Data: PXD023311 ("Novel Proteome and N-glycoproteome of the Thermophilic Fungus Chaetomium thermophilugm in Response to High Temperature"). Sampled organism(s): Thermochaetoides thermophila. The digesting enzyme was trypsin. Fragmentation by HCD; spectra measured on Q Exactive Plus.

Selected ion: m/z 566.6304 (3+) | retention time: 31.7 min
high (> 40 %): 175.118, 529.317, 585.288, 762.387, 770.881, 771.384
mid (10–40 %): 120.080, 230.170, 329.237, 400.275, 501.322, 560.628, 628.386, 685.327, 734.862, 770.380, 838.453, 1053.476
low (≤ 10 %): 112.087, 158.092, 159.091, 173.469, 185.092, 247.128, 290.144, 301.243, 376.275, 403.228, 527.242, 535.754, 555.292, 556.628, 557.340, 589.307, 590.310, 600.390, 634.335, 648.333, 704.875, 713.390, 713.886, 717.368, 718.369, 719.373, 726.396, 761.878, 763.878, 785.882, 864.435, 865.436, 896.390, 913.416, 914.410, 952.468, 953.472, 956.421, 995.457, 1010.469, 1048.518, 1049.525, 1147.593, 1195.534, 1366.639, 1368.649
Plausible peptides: not identified